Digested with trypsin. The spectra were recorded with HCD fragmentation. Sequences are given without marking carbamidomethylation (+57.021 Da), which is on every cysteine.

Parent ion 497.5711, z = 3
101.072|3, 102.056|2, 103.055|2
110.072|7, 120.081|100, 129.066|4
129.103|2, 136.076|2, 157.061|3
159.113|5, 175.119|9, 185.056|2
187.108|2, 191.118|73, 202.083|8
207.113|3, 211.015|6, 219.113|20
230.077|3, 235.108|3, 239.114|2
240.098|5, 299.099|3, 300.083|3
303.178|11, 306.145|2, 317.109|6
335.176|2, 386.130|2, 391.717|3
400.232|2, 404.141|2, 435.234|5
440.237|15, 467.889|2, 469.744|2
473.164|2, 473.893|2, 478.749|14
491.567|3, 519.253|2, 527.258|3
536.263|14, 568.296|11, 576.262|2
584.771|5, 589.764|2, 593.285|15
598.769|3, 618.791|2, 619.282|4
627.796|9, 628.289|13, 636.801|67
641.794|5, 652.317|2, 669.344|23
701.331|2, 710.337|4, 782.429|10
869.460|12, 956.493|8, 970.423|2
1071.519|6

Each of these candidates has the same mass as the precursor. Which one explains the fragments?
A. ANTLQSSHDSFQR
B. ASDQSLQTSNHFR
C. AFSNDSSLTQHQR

Answer: C

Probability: 99%
Labelled peaks: 101.07 = Imm-Q | 110.07 = Imm-H | 120.08 = Imm-F | 175.12 = y1 | 191.12 = a2 | 202.08 = int(SN) | 207.11 = int(FS-28) | 219.11 = b2 | 230.08 = int(ND) | 235.11 = int(FS) | 299.10 = int(SND-18) | 303.18 = y2 | 306.15 = b3 | 317.11 = int(SND) | 335.18 = y5^2+ | 391.72 = y6^2+ | 404.14 = int(SNDS) | 435.23 = y7^2+ | 440.24 = y3 | 469.74 = y8-18^2+ | 473.89 = y12^3+ | 478.75 = y8^2+ | 491.57 = precursor-18^3+ | 527.26 = y9-18^2+ | 536.26 = y9^2+ | 568.30 = y4 | 584.77 = y10-17^2+ | 593.29 = y10^2+ | 627.80 = y11-18^2+ | 628.29 = y11-17^2+ | 636.80 = y11^2+ | 652.32 = y5-17 | 669.34 = y5 | 701.33 = y12-18^2+ | 710.34 = y12^2+ | 782.43 = y6 | 869.46 = y7 | 956.49 = y8 | 1071.52 = y9